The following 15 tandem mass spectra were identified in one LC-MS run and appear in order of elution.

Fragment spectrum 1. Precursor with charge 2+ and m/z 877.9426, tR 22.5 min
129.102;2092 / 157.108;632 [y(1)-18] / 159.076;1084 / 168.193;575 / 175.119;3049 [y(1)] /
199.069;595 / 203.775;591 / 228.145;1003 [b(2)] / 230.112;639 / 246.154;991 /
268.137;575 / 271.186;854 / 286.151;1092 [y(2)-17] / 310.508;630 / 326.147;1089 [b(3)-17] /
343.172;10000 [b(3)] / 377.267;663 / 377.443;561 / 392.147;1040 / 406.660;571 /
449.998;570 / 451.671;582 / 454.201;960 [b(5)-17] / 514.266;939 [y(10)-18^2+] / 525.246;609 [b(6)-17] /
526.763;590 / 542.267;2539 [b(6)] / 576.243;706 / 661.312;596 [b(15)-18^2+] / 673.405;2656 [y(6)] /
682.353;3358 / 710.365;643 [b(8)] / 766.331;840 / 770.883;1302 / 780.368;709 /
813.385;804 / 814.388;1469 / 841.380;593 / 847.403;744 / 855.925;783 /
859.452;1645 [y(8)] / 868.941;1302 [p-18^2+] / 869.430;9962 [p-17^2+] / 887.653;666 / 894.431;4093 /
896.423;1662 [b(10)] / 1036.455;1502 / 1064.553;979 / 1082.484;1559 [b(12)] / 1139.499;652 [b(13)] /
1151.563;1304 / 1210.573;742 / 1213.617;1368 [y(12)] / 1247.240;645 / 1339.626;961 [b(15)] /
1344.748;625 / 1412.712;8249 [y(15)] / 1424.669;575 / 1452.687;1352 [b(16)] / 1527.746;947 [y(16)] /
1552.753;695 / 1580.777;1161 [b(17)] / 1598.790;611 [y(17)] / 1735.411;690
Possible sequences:
1. RADGAAPAGEGEGVTLQR (prob. 0.99)

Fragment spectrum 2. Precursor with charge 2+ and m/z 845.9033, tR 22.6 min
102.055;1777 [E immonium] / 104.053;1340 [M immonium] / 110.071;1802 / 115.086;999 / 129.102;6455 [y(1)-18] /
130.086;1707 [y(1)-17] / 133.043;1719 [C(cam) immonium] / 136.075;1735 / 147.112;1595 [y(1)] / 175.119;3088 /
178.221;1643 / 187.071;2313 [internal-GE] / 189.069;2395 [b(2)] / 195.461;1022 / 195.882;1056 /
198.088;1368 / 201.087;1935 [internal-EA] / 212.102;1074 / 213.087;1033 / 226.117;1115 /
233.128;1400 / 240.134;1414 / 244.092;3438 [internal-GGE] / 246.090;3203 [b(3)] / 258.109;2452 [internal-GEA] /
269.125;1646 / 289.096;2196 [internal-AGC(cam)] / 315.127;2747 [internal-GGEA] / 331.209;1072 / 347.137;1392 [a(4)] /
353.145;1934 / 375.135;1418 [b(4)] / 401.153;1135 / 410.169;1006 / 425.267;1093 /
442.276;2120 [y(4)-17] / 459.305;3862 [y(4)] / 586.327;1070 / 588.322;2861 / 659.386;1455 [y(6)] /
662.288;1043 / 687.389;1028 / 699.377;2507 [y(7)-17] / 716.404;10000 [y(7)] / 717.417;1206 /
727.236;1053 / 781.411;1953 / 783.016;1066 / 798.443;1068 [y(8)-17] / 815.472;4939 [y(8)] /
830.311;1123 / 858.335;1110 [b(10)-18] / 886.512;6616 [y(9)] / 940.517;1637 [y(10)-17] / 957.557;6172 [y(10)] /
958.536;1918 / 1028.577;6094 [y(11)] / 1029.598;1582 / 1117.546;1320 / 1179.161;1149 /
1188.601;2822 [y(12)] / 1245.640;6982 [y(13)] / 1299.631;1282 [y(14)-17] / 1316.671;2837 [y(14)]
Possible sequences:
1. MGGEAGC(cam)AAAVGAEGRVK (prob. 0.99)

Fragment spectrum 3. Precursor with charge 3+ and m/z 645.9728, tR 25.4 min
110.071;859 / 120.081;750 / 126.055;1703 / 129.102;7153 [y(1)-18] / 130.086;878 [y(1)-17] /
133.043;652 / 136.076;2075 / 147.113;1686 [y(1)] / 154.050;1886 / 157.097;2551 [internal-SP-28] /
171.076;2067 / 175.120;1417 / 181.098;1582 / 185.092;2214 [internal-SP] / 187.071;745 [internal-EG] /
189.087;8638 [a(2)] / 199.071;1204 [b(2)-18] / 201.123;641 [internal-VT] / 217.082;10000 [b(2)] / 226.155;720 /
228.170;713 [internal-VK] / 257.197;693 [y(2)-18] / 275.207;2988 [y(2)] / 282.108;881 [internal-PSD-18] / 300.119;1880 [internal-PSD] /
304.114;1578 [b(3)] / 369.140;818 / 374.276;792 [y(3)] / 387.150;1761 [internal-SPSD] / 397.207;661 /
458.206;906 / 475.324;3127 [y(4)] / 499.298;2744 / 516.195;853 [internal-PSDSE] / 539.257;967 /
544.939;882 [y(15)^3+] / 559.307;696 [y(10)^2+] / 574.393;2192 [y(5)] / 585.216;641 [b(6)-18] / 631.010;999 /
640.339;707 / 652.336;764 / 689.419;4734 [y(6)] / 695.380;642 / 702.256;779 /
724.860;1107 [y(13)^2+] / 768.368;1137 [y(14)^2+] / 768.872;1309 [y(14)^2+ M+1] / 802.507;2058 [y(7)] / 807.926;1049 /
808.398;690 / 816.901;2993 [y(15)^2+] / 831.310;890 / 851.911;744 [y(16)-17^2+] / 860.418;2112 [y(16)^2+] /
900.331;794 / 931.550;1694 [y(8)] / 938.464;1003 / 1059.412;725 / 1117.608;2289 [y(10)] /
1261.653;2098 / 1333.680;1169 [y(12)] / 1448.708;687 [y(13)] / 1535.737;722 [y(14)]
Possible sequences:
1. SESPSDSEGEEIDVTVKK (prob. 0.99)

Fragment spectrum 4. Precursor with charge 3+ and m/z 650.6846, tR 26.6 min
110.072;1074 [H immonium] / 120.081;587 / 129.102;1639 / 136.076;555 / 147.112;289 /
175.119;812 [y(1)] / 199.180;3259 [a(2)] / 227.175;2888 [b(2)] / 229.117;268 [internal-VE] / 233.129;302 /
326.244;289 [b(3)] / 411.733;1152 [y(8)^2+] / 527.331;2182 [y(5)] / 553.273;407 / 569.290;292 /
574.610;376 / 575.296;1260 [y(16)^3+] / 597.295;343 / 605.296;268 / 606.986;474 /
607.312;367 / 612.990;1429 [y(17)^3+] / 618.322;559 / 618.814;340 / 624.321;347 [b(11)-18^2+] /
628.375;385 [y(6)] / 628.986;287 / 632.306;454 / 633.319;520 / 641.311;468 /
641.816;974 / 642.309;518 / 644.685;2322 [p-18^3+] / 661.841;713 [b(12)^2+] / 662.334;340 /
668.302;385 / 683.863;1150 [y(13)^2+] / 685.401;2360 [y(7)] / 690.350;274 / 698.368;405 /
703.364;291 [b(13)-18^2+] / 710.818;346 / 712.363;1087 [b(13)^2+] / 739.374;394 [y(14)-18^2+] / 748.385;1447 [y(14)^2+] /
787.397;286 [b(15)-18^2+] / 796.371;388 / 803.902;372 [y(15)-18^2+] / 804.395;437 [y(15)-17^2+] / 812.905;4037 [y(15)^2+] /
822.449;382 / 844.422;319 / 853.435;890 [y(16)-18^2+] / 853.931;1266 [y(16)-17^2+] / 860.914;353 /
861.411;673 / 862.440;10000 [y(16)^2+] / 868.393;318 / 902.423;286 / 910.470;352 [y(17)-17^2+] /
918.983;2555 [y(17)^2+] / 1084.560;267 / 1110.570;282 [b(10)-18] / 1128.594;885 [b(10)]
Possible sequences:
1. ILVEESREATHGTPAALR (prob. 0.99)

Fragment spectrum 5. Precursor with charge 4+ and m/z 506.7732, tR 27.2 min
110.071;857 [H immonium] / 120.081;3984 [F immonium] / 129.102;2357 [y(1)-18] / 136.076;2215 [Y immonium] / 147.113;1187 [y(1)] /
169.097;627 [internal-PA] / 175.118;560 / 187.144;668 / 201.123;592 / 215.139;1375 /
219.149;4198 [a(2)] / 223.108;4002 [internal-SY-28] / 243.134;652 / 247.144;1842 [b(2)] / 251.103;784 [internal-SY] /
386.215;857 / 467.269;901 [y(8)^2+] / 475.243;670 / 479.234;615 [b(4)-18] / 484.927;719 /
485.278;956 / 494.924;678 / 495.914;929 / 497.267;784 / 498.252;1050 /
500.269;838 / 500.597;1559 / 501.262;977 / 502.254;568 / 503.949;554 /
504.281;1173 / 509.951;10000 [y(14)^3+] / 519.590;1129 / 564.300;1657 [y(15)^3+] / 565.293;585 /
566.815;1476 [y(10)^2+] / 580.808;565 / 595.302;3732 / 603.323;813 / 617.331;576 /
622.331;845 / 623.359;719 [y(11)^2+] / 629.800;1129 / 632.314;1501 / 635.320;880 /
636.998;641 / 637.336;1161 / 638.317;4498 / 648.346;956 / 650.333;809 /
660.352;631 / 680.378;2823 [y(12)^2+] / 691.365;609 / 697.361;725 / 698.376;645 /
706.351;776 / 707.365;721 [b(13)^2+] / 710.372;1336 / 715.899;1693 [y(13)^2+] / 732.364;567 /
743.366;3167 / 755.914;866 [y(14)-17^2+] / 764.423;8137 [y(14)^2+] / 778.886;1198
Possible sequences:
1. VFSYPANLAQHGKVHVEK (prob. 0.99)

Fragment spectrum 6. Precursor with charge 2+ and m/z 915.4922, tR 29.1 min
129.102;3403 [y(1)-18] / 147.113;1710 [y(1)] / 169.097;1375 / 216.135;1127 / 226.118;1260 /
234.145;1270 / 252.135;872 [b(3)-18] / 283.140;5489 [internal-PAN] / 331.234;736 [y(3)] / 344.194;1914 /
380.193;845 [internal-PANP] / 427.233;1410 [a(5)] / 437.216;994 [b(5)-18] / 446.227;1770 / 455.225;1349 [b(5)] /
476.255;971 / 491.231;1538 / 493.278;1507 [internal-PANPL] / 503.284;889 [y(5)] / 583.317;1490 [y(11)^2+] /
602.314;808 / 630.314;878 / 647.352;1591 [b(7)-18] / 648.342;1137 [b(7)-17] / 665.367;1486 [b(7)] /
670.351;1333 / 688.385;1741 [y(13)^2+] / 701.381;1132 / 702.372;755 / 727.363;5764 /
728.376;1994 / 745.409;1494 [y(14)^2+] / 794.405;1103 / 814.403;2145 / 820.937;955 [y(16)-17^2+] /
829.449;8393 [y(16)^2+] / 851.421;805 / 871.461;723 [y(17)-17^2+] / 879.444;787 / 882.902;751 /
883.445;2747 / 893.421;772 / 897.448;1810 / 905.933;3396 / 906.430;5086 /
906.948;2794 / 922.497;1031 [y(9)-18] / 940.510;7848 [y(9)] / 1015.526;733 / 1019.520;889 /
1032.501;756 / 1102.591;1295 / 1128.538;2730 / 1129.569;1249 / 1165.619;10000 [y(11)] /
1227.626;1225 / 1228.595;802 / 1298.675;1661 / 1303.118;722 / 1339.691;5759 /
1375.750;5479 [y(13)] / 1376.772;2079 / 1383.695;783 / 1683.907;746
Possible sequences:
1. ATPANPLPQPPKDGDAIK (prob. 0.90)
Likely interfering peptide: SKSDLAVSNISPPSPDSK (2+), giving 216.135 = b(2), 234.145 = y(2), 446.227 = y(4), 602.314 = b(6), 630.314 = y(6), 701.381 = b(7), 727.363 = y(7), 1227.626 = y(12)

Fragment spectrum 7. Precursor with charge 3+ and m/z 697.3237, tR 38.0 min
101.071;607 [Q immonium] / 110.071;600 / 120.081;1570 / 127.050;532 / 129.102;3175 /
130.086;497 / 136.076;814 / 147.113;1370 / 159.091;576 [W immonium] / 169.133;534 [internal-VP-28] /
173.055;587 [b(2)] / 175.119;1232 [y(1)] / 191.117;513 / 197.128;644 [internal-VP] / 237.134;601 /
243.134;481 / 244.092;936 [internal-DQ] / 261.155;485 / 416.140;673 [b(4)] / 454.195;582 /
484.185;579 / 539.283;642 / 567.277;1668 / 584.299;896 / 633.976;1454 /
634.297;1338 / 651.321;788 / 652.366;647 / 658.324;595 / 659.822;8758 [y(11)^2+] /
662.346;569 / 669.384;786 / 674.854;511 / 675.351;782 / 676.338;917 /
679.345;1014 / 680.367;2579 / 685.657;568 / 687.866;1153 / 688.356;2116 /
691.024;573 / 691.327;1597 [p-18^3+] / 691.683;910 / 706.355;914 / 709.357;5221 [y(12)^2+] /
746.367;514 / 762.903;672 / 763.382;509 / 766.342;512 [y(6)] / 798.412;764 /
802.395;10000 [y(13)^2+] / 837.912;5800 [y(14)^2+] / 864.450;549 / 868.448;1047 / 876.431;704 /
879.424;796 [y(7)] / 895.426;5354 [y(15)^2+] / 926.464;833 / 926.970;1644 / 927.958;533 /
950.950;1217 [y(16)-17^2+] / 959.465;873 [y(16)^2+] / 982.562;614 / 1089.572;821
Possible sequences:
1. GDQDAWVPRADLTC(cam)GC(cam)LR (prob. 0.99)

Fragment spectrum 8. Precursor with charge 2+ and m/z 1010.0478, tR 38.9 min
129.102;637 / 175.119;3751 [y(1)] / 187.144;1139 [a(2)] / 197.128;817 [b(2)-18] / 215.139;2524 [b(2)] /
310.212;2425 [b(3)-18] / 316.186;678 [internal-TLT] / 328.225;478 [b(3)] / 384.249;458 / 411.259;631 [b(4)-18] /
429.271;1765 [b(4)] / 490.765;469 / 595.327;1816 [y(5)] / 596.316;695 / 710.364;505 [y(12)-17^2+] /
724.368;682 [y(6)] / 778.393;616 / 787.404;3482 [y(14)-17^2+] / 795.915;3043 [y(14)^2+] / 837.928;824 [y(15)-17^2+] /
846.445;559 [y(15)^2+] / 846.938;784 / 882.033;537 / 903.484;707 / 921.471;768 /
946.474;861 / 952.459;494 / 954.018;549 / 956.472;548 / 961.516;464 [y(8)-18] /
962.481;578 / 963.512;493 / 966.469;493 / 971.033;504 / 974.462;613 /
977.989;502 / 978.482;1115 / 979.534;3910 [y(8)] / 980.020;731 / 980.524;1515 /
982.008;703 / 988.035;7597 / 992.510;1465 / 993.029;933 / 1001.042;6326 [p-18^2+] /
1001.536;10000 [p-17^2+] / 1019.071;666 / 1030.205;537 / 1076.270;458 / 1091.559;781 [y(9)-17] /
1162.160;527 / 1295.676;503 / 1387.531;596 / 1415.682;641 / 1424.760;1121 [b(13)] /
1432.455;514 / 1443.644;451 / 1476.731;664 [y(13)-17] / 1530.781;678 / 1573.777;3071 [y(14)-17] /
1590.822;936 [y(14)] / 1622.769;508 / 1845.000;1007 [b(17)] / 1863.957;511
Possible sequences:
1. LTLTPGNTLEVRESGLYR (prob. 0.90)

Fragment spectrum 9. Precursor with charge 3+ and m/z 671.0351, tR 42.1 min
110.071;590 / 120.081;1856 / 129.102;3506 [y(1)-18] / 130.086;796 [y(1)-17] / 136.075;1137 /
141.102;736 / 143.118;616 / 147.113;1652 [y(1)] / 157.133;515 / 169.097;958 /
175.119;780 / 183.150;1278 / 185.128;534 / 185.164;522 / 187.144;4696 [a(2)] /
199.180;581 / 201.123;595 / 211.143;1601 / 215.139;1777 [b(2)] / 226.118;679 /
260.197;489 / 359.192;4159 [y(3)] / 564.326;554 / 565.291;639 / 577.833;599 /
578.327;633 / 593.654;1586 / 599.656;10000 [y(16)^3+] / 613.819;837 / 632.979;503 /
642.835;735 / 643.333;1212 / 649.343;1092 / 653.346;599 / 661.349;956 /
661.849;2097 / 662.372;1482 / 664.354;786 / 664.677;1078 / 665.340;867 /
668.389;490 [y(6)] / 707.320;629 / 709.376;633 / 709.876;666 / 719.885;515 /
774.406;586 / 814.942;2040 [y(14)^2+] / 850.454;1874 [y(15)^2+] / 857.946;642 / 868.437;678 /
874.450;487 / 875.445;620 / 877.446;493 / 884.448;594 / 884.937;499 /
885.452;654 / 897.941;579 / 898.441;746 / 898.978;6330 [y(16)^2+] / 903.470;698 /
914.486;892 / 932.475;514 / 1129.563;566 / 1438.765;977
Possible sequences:
1. TLPATC(cam)TSLRELPLVPDK (prob. 0.90)

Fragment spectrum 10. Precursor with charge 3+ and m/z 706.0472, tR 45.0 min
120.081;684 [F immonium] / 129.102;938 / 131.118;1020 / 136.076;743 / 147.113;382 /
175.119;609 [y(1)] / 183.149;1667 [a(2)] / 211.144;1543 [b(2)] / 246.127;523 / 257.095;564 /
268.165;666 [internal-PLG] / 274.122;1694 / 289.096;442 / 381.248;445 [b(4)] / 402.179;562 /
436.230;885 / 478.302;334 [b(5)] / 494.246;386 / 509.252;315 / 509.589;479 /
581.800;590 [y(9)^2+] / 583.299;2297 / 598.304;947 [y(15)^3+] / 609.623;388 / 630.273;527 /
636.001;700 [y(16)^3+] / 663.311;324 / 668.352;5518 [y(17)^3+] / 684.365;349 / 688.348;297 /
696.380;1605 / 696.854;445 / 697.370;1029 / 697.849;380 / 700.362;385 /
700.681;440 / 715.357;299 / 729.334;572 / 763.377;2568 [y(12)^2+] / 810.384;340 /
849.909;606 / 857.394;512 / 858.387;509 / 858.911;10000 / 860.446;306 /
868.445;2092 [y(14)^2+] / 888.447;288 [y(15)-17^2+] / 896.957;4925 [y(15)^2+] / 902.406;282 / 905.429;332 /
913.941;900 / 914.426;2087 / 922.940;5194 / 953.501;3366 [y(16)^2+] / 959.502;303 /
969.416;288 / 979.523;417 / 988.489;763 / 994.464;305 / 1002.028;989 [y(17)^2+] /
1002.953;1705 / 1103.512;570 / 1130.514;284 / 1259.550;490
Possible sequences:
1. IPLGPLPHEFRGWIAPC(cam)R (prob. 0.90)

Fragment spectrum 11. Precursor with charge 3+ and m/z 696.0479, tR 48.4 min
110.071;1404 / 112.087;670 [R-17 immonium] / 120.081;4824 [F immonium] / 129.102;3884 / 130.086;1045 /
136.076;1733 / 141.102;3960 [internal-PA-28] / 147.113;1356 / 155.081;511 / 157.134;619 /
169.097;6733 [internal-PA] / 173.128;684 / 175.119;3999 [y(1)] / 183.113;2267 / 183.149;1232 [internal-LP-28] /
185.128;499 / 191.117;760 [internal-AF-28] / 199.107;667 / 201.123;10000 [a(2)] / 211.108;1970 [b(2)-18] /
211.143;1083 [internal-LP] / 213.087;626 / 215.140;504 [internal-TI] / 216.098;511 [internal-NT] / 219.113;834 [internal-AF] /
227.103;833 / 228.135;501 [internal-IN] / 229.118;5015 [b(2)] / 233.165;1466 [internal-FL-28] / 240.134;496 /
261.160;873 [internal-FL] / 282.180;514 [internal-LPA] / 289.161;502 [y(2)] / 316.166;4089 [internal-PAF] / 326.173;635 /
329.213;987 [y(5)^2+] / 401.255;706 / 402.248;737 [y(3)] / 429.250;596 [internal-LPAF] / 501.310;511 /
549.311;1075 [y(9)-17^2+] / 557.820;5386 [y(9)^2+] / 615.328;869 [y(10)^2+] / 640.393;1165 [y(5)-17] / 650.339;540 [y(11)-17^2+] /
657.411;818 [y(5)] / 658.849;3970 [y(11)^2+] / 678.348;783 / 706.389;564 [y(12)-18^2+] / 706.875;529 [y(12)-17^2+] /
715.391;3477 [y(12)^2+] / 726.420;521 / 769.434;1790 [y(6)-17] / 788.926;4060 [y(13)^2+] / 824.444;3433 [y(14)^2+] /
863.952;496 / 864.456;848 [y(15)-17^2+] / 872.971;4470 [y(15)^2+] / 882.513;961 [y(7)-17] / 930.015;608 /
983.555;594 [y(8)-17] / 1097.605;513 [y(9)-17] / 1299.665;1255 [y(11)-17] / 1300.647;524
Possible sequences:
1. EVLPAFLSDNTIEVRINR (prob. 0.99)

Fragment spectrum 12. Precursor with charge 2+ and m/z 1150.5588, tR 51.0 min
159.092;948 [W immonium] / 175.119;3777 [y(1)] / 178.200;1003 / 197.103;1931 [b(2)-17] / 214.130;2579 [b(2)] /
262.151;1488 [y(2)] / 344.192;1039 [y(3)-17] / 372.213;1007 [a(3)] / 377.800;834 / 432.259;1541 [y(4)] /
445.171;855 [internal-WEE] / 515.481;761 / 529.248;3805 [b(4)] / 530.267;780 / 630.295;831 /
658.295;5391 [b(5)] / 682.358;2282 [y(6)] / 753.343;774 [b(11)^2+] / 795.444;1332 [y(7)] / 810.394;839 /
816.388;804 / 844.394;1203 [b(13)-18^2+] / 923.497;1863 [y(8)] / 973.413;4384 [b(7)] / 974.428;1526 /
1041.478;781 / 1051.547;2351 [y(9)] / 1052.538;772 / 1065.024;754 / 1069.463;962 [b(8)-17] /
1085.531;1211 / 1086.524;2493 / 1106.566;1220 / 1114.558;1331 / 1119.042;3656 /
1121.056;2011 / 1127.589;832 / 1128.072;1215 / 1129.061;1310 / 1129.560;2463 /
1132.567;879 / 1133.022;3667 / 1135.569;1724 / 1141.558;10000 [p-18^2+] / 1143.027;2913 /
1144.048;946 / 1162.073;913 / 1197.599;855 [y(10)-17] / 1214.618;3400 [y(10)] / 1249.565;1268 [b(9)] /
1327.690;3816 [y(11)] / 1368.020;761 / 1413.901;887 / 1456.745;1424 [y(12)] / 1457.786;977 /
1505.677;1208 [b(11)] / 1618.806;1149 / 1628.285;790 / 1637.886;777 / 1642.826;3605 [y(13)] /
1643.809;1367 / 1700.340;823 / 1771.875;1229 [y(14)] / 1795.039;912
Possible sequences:
1. GRWEEWELYQQISYAVSR (prob. 0.99)

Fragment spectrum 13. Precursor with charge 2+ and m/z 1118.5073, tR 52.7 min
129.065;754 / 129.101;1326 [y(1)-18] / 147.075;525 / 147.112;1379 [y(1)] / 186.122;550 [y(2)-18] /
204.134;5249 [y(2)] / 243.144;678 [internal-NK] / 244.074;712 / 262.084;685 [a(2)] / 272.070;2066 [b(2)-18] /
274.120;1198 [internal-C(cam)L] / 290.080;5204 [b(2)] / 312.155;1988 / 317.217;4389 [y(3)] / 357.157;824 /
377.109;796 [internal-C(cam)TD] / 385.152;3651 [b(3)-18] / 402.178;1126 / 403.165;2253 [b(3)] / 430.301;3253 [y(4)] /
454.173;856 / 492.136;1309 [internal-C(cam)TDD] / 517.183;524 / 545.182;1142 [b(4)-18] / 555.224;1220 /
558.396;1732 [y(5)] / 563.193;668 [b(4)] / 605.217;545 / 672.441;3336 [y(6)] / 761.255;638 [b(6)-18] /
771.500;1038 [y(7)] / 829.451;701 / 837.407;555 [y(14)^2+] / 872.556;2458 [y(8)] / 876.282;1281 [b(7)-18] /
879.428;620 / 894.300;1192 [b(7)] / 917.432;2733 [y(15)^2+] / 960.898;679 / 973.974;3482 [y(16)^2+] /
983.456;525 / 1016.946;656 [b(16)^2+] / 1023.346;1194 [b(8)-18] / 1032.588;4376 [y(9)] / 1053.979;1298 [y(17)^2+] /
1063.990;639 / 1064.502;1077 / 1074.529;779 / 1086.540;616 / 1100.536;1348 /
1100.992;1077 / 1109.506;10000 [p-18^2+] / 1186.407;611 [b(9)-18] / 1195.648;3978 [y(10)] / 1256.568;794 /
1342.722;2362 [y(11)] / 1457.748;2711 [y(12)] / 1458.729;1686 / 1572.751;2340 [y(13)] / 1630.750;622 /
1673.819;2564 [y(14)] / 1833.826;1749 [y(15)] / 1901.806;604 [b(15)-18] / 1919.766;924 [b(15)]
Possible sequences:
1. EC(cam)LC(cam)TDDFYC(cam)TVNKLLGK (prob. 0.99)

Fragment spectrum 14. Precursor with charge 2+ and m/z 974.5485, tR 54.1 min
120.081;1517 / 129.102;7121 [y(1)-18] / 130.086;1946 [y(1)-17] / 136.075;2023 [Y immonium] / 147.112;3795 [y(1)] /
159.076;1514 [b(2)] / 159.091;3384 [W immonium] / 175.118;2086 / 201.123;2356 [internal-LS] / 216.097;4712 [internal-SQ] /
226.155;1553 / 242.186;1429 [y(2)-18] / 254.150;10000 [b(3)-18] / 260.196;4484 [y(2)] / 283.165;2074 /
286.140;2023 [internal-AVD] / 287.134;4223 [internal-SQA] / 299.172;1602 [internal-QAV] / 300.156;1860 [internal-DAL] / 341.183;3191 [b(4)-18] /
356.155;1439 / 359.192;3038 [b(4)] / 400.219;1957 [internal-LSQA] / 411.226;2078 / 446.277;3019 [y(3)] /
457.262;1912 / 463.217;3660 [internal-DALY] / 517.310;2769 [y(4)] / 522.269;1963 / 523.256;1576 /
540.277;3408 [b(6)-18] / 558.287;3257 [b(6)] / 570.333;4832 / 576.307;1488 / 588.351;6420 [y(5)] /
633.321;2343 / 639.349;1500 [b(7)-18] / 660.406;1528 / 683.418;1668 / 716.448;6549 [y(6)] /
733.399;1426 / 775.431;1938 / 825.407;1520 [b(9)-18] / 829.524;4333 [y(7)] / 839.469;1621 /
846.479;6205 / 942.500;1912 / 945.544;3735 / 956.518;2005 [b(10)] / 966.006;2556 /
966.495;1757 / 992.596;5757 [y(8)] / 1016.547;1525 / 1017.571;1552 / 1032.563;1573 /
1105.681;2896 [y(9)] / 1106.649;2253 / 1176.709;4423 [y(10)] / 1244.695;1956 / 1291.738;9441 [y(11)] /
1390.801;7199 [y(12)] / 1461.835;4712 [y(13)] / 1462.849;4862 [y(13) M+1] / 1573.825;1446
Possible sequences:
1. GTLSQAVDALYIKAAWLK (prob. 0.99)

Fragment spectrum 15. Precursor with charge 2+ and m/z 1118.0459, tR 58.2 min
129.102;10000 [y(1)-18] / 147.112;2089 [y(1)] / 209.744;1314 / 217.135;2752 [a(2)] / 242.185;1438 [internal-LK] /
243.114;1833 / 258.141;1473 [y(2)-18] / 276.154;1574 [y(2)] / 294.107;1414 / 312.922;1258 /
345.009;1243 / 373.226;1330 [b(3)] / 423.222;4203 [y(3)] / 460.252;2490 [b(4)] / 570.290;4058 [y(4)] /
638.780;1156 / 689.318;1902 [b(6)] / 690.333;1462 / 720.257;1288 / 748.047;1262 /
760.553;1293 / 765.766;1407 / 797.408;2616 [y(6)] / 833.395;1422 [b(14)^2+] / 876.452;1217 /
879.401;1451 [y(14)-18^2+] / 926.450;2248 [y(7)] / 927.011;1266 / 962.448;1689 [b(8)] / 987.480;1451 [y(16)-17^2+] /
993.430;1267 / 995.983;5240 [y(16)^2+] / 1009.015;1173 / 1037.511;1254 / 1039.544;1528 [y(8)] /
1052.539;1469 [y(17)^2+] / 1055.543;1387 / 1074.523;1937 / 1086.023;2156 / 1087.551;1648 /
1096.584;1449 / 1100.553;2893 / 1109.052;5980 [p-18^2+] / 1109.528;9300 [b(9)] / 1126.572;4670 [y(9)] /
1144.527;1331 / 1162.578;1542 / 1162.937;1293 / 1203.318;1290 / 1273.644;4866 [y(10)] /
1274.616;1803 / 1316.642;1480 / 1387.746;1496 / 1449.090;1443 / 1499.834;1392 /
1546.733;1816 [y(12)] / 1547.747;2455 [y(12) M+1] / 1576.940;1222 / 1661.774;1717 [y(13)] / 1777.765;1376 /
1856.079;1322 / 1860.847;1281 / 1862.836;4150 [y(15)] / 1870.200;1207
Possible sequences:
1. MLKSNDC(cam)LFSLENLFFEK (prob. 0.99)

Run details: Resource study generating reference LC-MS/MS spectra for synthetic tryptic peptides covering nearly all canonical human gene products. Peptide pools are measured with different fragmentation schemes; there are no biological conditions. Recorded for this sample: run type: standard. Ion dissociation was performed by HCD. No biological sample was used; the peptides were synthesised.